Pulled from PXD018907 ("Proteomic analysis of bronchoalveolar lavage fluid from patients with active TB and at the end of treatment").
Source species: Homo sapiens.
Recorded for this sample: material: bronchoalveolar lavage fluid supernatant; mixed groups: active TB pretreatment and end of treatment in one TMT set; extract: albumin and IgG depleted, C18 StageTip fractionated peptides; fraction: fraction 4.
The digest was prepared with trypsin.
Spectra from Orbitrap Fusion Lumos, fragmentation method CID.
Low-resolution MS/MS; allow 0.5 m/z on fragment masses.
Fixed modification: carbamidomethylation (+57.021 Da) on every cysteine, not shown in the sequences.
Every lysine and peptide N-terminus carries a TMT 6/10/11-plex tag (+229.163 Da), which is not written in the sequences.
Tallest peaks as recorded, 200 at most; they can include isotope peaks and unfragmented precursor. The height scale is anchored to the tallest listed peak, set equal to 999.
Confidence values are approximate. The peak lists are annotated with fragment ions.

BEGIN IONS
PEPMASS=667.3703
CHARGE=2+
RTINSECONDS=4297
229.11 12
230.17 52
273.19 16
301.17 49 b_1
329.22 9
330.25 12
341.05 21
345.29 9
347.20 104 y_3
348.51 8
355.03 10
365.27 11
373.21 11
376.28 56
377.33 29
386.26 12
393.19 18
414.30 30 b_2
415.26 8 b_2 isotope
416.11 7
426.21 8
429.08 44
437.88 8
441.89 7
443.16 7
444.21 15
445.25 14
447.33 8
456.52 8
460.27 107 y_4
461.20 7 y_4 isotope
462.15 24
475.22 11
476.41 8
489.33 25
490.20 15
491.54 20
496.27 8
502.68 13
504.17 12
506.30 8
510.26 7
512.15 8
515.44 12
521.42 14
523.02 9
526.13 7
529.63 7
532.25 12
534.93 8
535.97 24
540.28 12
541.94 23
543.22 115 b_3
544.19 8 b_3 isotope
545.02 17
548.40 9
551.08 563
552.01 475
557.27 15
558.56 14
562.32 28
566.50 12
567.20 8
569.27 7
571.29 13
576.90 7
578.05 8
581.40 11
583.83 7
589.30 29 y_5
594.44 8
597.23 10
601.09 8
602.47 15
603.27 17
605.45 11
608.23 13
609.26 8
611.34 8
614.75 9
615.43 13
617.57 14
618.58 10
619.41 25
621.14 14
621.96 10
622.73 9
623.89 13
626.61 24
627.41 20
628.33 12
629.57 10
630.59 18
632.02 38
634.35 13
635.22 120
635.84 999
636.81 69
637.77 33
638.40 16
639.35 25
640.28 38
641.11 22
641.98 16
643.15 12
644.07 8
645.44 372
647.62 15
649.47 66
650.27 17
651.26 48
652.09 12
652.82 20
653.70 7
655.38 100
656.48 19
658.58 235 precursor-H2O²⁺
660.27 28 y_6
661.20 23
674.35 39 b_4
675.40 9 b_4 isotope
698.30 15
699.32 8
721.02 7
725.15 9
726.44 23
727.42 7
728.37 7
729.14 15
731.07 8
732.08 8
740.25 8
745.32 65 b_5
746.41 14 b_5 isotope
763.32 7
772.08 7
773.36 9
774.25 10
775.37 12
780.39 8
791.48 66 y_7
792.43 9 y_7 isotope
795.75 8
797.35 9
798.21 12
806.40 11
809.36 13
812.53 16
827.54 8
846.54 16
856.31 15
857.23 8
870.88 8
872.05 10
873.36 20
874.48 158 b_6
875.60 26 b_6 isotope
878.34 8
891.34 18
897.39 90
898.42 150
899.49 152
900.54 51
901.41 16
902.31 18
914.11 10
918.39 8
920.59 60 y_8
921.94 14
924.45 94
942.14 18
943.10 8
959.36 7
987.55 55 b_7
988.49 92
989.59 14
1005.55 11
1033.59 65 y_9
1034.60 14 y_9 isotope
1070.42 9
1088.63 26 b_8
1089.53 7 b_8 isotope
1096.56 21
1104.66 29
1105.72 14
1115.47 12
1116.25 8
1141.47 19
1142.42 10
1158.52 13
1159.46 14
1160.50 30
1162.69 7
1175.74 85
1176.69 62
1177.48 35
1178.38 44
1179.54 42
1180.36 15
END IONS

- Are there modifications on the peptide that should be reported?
  No modification to report.

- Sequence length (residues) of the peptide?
  A total of 10 residues.

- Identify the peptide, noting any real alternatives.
  ALEMAELTAR 0.99

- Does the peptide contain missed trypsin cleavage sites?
  None were missed.

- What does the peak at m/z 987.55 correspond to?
  The peak at m/z 987.55 belongs to b_7, i.e. the first 7 residues (ALEMAEL), charge 1+.